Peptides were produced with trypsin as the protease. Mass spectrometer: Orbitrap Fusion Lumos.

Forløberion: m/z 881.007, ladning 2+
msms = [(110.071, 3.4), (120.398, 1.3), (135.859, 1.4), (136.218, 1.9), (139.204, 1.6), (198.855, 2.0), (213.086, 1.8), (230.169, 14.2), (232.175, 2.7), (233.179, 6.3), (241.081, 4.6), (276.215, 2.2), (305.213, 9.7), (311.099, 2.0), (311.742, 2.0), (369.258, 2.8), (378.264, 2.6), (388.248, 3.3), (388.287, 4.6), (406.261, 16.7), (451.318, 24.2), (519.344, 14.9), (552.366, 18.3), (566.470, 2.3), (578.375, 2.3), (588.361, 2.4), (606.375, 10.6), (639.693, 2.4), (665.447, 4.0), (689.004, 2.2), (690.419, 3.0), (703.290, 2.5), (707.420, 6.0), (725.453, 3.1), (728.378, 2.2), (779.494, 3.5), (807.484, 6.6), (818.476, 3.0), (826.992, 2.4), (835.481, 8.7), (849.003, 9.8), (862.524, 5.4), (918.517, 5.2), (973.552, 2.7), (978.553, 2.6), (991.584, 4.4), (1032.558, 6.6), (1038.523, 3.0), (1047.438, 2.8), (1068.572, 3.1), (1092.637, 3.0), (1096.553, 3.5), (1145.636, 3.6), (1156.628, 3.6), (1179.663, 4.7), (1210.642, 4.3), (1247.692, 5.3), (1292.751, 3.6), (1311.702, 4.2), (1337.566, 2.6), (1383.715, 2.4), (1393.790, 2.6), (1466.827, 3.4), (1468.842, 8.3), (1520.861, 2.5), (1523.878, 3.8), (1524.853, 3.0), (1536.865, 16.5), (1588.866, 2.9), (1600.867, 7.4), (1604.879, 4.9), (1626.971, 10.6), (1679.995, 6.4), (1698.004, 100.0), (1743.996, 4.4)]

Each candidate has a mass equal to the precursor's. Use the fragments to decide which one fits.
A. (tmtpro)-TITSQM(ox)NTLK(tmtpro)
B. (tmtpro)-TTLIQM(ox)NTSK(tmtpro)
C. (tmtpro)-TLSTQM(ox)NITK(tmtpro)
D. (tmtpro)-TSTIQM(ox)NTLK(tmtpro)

Candidate C: (tmtpro)-TLSTQM(ox)NITK(tmtpro).

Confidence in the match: confident
Peak assignments:
305.213 → tag ion
378.264 → a1
406.261 → b1
451.318 → y1
519.344 → b2
552.366 → y2
578.375 → a3
588.361 → b3-H2O
606.375 → b3
665.447 → y3
707.420 → b4
779.494 → y4
807.484 → a5
835.481 → b5
849.003 → prec-CH4SO++
862.524 → y5-CH4SO
918.517 → b6-CH4SO
1032.558 → b7-CH4SO
1096.553 → b7
1145.636 → b8-CH4SO